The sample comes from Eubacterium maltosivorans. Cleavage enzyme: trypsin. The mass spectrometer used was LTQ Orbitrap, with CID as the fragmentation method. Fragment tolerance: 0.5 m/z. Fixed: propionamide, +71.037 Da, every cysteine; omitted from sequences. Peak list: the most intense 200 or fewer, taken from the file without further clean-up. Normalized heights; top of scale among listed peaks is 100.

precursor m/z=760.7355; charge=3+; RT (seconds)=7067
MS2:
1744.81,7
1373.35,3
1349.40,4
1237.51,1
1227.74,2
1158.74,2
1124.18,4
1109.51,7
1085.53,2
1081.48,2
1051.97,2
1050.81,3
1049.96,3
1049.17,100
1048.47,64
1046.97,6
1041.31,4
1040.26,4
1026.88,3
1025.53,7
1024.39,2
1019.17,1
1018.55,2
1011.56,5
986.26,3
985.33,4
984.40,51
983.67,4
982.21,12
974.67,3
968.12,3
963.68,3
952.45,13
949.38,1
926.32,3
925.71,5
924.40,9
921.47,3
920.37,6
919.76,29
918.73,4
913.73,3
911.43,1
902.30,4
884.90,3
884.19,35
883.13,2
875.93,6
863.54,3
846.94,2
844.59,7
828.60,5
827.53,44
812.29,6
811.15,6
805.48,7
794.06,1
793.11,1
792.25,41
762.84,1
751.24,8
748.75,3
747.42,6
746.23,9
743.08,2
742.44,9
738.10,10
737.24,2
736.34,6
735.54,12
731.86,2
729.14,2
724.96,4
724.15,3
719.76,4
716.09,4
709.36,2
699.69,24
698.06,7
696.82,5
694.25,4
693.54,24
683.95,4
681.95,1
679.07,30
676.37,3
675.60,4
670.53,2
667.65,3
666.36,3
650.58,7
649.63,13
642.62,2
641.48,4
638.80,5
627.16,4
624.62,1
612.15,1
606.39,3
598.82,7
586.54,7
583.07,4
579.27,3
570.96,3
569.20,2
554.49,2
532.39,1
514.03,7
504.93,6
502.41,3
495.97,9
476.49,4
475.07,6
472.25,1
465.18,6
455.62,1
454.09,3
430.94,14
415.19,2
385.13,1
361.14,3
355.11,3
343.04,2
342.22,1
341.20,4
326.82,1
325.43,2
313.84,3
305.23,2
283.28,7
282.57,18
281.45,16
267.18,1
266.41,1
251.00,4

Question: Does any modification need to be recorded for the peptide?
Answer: None to report.

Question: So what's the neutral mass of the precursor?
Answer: The expression (m/z − 1.00728) × 3 evaluates to 2279.185 Da.

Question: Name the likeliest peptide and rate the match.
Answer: AIEEAIALIGQADEHLMEAKK
Match confidence: firm

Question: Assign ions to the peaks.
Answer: 1048.47: y19²⁺, 984.40: y18²⁺, 827.53: y15²⁺, 792.25: y14²⁺, 884.19: y16²⁺, 679.07: y12²⁺, 919.76: y17²⁺, 699.69: y19³⁺, 693.54: y19-H2O³⁺, 735.54: y13²⁺, 924.40: b9, 1109.51: b11, 586.54: y10²⁺, 968.12: b18²⁺, 606.39: y5